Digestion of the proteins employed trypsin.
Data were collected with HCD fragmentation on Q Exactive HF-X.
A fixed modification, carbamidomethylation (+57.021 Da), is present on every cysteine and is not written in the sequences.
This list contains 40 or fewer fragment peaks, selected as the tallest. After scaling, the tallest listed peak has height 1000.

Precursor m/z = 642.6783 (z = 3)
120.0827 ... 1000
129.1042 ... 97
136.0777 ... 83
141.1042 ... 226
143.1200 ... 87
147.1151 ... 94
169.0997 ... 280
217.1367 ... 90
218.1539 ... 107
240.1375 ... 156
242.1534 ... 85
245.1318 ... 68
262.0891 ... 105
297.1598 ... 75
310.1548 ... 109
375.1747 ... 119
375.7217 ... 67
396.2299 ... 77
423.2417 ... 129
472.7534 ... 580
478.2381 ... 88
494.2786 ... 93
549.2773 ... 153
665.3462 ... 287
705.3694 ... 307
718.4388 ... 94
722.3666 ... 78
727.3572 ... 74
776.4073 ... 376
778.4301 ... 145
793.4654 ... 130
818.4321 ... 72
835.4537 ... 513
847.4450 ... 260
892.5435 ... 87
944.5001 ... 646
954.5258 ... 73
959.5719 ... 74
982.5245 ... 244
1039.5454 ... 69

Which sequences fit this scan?
TAHLAGNIGFPAAGVAMEAK
ID confidence: confident

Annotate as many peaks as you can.
120.08 [immonium F], 129.10 [y1-H2O], 141.10 [internal-PA-CO], 147.12 [y1], 169.10 [internal-PA], 217.14 [internal-FP-CO], 218.15 [y2], 240.14 [internal-PAA], 242.15 [internal-LAG], 245.13 [internal-FP], 297.16 [internal-PAAG], 310.15 [b3], 396.23 [internal-PAAGV], 423.24 [b4], 472.75 [y10++], 478.24 [y4], 494.28 [b5], 549.28 [y5], 665.35 [b7], 705.37 [y7], 776.41 [y8], 778.43 [b8], 818.43 [b9-NH3], 835.45 [b9], 847.45 [y9], 944.50 [y10], 954.53 [a10], 982.52 [b10]

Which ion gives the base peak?
m/z 120.0827: immonium F, the immonium ion of phenylalanine.

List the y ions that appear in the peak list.
y1, y2, y4, y5, y7, y8, y9 and y10.

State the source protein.
UDP-N-acetylmuramoylalanine--D-glutamate ligase (murD, A0A1D2LHU6, Brochothrix thermosphacta), residues 140 to 159.